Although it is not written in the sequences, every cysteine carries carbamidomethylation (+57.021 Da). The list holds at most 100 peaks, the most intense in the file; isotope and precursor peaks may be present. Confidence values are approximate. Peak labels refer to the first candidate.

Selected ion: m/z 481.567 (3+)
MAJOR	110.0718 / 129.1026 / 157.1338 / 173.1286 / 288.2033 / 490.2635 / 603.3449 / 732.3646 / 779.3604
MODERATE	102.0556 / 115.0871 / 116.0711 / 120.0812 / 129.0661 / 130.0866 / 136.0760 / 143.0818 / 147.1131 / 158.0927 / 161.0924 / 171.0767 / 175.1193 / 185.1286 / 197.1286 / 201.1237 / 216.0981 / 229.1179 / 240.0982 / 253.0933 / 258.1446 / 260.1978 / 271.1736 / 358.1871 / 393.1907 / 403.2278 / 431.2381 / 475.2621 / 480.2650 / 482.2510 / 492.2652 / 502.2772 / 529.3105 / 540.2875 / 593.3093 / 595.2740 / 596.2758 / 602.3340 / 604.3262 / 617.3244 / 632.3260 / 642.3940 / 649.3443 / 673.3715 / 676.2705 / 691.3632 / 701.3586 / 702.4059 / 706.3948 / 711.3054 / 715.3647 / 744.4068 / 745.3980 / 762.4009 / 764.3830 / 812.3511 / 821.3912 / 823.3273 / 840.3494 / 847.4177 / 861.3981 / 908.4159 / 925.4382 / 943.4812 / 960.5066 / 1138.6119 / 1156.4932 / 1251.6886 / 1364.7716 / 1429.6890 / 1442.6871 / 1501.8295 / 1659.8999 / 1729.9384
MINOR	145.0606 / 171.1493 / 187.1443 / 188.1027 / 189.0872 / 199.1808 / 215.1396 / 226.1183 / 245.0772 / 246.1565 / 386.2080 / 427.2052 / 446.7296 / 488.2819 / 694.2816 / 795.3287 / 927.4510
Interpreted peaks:
* 102.0556 = imm(E)
* 110.0718 = imm(H)
* 158.0927 = y1-NH3+
* 175.1193 = y1+
* 253.0933 = b2+
* 271.1736 = y2-NH3+
* 288.2033 = y2+
* 358.1871 = y6-NH3++
* 386.2080 = y3-NH3+
* 403.2278 = y3+
* 490.2635 = y4+
* 603.3449 = y5+
* 694.2816 = b6-NH3+
* 711.3054 = b6+
* 715.3647 = y6-NH3+
* 812.3511 = a7+
* 823.3273 = b7-NH3+
* 840.3494 = b7+
* 847.4177 = y7+
* 1442.6871 = precursor+
Peptide candidates:
* HDKTNDELSDLR 0.99
Modified residues: none; Calculated mass: 1441.6797 Da; Neutral mass: 1441.679 Da; Residues the ladder does not order: H1-D2, K3-N5

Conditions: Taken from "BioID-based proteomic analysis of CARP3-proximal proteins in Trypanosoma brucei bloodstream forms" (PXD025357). The sample comes from Trypanosoma brucei. Recorded for this sample: material: cells; time: bloodstream form. Protein cleavage by trypsin. The peptides were measured on Q Exactive. Fragment peaks have been charge-reduced to 1+ wherever their charge could be determined.